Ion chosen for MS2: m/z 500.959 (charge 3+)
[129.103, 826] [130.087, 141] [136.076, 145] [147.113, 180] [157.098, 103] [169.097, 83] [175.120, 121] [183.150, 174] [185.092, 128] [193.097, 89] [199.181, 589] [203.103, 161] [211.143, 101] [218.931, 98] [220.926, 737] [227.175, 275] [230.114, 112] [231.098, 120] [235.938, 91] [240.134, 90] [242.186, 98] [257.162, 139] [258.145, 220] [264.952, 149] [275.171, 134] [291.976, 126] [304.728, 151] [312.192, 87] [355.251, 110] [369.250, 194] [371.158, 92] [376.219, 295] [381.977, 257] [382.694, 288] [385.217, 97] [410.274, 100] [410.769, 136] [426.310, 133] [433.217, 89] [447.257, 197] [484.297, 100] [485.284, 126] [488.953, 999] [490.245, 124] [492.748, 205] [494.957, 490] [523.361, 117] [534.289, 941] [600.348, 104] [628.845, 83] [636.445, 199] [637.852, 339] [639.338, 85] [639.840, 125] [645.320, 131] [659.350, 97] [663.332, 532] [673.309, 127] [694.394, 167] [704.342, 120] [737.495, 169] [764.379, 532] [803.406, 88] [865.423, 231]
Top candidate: ILKAPLTTESATQK
Est. probability: 0.99
Not ruled out: none
PTMs: none
Calculated monoisotopic mass: 1499.8559 Da
Matched intensity: 66%
Backbone bonds with an ion: 12 of 13
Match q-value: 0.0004
Organism: Dictyostelium discoideum
Measured neutral mass: 1499.855 Da
Fragment assignments:
[129.103, 826][y1-18] [130.087, 141][y1-17] [136.076, 145][?] [147.113, 180][y1] [157.098, 103][?] [169.097, 83][int. AP] [175.120, 121][?] [183.150, 174][int. PL-28] [185.092, 128][int. TT-18] [193.097, 89][?] [199.181, 589][a2] [203.103, 161][int. TT] [211.143, 101][int. PL] [218.931, 98][?] [220.926, 737][?] [227.175, 275][b2] [230.114, 112][int. TQ] [231.098, 120][int. TE] [235.938, 91][?] [240.134, 90][?] [242.186, 98][int. LK] [257.162, 139][y2-18] [258.145, 220][y2-17] [264.952, 149][?] [275.171, 134][y2] [291.976, 126][?] [304.728, 151][?] [312.192, 87][int. PLT] [355.251, 110][?] [369.250, 194][b7(2+)] [371.158, 92][?] [376.219, 295][y3] [381.977, 257][?] [382.694, 288][y7(2+)] [385.217, 97][?] [410.274, 100][int. LKAP] [410.769, 136][b8-18(2+)] [426.310, 133][b4] [433.217, 89][y8(2+)] [447.257, 197][y4] [484.297, 100][b9(2+)] [485.284, 126][?] [488.953, 999][?] [490.245, 124][?] [492.748, 205][?] [494.957, 490][parent-18(3+)] [523.361, 117][b5] [534.289, 941][y5] [600.348, 104][?] [628.845, 83][y12-18(2+)] [636.445, 199][b6] [637.852, 339][y12(2+)] [639.338, 85][?] [639.840, 125][?] [645.320, 131][y6-18] [659.350, 97][?] [663.332, 532][y6] [673.309, 127][?] [694.394, 167][y13(2+)] [704.342, 120][?] [737.495, 169][b7] [764.379, 532][y7] [803.406, 88][?] [865.423, 231][y8]

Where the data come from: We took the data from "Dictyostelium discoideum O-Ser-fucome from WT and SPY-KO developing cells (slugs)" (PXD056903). The biological source of the sample is Dictyostelium discoideum. Conditions of this sample: strain: AX3; genotype: wild type; treatment: immunoprecipitation with anti-O-Ser-fucose antibody; extract: anti-FOS immunoprecipitate. The digest was prepared with trypsin. Spectra were recorded on Q Exactive Plus using HCD fragmentation.